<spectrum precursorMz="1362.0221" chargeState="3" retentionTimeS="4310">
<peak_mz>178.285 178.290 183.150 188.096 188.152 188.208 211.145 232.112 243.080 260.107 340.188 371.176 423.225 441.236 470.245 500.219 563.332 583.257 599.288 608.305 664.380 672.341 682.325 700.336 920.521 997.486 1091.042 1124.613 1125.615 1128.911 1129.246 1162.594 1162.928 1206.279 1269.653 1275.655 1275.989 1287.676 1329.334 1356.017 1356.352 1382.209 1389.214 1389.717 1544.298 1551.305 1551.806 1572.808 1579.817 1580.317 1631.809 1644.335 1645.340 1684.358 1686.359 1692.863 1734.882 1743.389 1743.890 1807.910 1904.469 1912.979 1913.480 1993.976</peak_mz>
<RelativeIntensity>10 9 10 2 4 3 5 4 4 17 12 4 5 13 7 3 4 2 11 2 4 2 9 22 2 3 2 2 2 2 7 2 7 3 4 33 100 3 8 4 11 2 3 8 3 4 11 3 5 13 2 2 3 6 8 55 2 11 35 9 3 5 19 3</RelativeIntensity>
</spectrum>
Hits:
* VC(+57.02)PIETPEGPNIGLINSLSVYAQTNEYGFLE(+14.02)TPYRK: low
Annotation: a(2) at 232.112; b(2) at 260.107; internal-PIE at 340.188; internal-C(+57.02)PI at 371.176; internal-PIET at 441.236; b(4) at 470.245; internal-C(+57.02)PIE at 500.219; y(4) at 563.332; b(5) at 599.288; internal-PEGPNI at 608.305; y(5) at 664.380; a(6) at 672.341; b(6)-H2O at 682.325; b(6) at 700.336; y(7) at 920.521; y(16)^2 at 997.486; y(9) at 1124.613; y(9) M+1 at 1125.615; y(34)^3 at 1275.655; y(34)^3 M+1 at 1275.989; y(10) at 1287.676; precursor-H2O^3 at 1356.017; precursor-NH3^3 at 1356.352; y(24)^2 at 1389.214; y(24)^2 M+1 at 1389.717; y(27)^2 at 1551.305; y(27)^2 M+1 at 1551.806; b(15)-H2O at 1572.808; y(28)^2 at 1579.817; y(28)^2 M+1 at 1580.317; y(13) at 1631.809; y(29)^2 at 1644.335; y(30)-NH3^2 at 1684.358; y(30)^2 at 1692.863; y(31)-NH3^2 at 1734.882; y(31)^2 at 1743.389; y(31)^2 M+1 at 1743.890; y(32)^2 at 1807.910; y(34)-NH3^2 at 1904.469; y(34)^2 at 1912.979; y(34)^2 M+1 at 1913.480; y(16) at 1993.976

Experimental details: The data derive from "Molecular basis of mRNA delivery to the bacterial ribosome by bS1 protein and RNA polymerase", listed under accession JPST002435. Sample: Escherichia coli. Sample details: fraction: peptide SEC fraction 5. Proteins were cut into peptides with trypsin. Acquired on Orbitrap Fusion Lumos with HCD.